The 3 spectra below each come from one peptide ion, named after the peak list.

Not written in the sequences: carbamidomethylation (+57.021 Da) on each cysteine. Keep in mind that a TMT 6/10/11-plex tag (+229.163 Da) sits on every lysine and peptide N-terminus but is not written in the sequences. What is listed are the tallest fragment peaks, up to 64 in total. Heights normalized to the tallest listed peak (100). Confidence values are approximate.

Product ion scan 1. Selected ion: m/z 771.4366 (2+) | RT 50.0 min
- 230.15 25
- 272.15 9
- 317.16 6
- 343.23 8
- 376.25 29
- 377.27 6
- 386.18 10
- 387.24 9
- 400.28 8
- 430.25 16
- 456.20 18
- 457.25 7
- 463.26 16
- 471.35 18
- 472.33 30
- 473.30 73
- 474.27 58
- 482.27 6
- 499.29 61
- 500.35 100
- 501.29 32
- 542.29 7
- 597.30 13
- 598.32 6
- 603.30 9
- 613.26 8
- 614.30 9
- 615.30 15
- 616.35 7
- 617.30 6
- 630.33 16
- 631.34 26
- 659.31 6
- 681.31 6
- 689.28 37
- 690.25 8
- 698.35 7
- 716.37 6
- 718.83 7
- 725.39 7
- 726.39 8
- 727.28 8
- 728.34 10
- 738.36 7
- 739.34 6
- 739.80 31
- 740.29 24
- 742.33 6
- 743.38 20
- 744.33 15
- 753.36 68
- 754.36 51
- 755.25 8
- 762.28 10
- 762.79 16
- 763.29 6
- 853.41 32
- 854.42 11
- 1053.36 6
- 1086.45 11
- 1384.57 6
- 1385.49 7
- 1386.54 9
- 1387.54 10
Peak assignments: y(1) +K 376.25; y(3) +NL 603.30; y(4) +I 716.37; y(5) +H 853.41; b(4) 689.28; b(7) +HIN 1053.36; y(2)-H2O 471.35; y(2)-NH3 472.33; y(4)-H2O 698.35; y(8)-H2O++ 597.30; precursor-H2O++ 762.28; y(1) 13C 377.27; b(4) 13C 690.25; y(5) 13C 854.42
Match: TENDHINLK
Confidence in the match: high
Modified residues: only the fixed ones | Order not shown by the fragments: T1-D4

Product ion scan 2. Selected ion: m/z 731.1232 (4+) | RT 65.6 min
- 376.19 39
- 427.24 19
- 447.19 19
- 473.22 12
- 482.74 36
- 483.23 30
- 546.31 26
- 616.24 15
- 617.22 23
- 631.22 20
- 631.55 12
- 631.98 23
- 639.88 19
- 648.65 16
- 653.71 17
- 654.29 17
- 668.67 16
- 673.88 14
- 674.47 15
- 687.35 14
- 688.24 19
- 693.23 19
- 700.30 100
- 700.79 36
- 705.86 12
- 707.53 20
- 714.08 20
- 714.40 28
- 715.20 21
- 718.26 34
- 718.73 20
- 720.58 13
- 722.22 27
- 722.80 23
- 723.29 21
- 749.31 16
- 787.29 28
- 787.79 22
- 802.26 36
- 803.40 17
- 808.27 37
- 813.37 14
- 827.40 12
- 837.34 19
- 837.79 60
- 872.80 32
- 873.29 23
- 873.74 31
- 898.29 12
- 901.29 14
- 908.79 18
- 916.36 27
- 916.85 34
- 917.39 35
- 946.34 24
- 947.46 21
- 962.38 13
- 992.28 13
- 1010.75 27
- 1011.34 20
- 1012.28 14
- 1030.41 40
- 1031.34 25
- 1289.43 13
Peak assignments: y(11)++ 718.26; y(12)++ +H 787.29; y(13)++ +T 837.79; y(15)++ +FA 946.34; y(15)+++ 631.55; y(16)++ +E 1011.34; y(17)+++ +V 707.53; b(4) 616.24; b(5) +A 687.35; b(6) +D 802.26; b(7) +V 901.29; b(8) +E 1030.41; b(13)++ 808.27; b(15)++ +EA 908.79; b(22)+++ 916.85; y(14)++ or b(14)++ 872.80; b(6) 13C 803.40; b(8) 13C 1031.34
Match: VTGEADVEFATHEEAVAAMSKDR
Confidence in the match: very high
Modified residues: only the fixed ones | Order not shown by the fragments: V1-E4, F9-A10, E14-A15, V16-D22

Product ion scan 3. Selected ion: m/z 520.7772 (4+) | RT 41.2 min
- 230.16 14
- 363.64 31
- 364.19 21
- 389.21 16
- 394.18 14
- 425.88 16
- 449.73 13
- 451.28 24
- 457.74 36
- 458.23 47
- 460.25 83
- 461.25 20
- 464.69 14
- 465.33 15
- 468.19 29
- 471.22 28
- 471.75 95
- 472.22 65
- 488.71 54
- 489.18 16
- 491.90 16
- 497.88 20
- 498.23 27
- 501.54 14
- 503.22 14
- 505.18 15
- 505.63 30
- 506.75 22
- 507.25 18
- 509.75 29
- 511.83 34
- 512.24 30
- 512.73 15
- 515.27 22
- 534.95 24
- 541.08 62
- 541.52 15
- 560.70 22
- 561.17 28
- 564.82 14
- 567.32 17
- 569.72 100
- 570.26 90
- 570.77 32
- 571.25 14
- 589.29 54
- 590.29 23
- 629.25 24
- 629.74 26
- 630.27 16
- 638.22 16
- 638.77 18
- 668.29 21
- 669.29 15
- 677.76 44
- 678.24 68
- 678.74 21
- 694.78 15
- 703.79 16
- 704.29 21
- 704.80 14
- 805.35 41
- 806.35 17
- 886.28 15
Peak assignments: y(3) +TLR 389.21; y(4) +A 460.25; y(5) +E 589.29; y(6)++ +H 363.64; y(8)++ +SD 464.69; y(10)++ +PI 569.72; y(11)++ +H 638.22; b(2) +TH 468.19; b(3) +V 567.32; b(4) +T 668.29; b(5) +H 805.35; b(10)++ 678.24; b(12)+++ +HE 541.08; b(6)++ or y(12)+++ 471.75; y(4) 13C 461.25; y(5) 13C 590.29; b(5) 13C 806.35
Match: THVTHHPISDHEATLR
Confidence in the match: high
Could also be: THVTHHPLSDHEATLR - very low
I/L variants: identical fragment masses.
Modified residues: only the fixed ones | Order not shown by the fragments: T1-H2, P7-I8, S9-D10, T14-R16

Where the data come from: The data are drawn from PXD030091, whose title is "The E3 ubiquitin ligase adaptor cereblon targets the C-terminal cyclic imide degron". Species in the dataset: Homo sapiens and Bos taurus. The sample: strain: MM.1S; material: cultured cells; extract: tryptic peptides, high-pH reversed-phase fraction; fraction: 8. The digestion used trypsin. Measured on Orbitrap Fusion Lumos (CID). Low-resolution MS/MS; allow 0.5 m/z on fragment masses.